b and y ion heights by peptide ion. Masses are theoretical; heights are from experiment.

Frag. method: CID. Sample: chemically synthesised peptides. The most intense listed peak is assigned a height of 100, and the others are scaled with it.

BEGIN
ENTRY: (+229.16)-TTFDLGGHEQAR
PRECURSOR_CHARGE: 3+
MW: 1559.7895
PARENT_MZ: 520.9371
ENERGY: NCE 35
> 175.119(3.0) y1
> 246.156(2.0) y2
> 320.662(19.0) y5^2
> 331.218(4.0) b1
> 349.172(11.0) y6^2
> 374.215(7.0) y3
> 377.683(20.0) y7^2
> 432.266(5.0) b2
> 434.225(100.0) y8^2
> 491.739(3.0) y9^2
> 503.257(23.0) y4
> 529.777(4.0) b8^2
> 565.273(1.0) y10^2
> 579.334(3.0) b3
> 594.298(7.0) b9^2
> 615.797(1.0) y11^2
> 640.316(6.0) y5
> 658.328(4.0) b10^2
> 693.846(9.0) b11^2
> 694.361(76.0) b4
> 697.338(7.0) y6
> 754.359(14.0) y7
> 807.445(5.0) b5
> 864.466(4.0) b6
> 867.443(2.0) y8
> 921.488(9.0) b7
END

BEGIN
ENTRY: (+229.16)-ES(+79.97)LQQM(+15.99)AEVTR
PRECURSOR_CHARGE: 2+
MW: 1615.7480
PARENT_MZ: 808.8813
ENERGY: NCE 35
> 276.167(9.0) y2
> 359.213(38.0) b1
> 375.235(29.0) y3
> 504.278(19.0) y4
> 526.211(25.0) b2
> 575.315(27.0) y5
> 639.295(6.0) b3
> 722.350(29.0) y6
> 767.354(100.0) b4
> 850.409(40.0) y7
> 895.412(34.0) b5
> 978.467(50.0) y8
> 1042.448(14.0) b6
> 1091.551(94.0) y9
> 1113.485(15.0) b7
> 1242.527(34.0) b8
> 1258.550(24.0) y10
> 1341.596(17.0) b9
> 1442.644(3.0) b10
END

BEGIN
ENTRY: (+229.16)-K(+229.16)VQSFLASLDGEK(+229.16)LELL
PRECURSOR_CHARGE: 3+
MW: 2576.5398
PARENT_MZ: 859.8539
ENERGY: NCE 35
> 407.781(7.9) b3^2
> 451.297(7.9) b4^2
> 515.821(5.3) y7^2
> 524.831(34.2) b5^2
> 581.373(39.5) b6^2
> 587.428(2.6) b1
> 616.892(44.8) b7^2
> 660.408(29.0) b8^2
> 686.497(2.6) b2
> 708.911(18.4) y11^2
> 716.950(15.8) b9^2
> 765.453(2.6) y12^2
> 774.464(100.0) b10^2
> 802.974(18.4) b11^2
> 814.555(5.3) b3
> 838.987(2.6) y13^2
> 844.570(13.2) y5
> 867.496(10.5) b12^2
> 901.587(7.9) b4
> 973.613(5.3) y6
> 1030.635(34.2) y7
> 1046.125(13.2) b13^2
> 1048.656(5.3) b5
> 1102.667(15.8) b14^2
> 1145.661(34.2) y8
> 1161.740(5.3) b6
> 1167.188(18.4) b15^2
> 1232.777(7.9) b7
> 1258.746(5.3) y9
> 1345.778(13.2) y10
> 1416.815(7.9) y11
END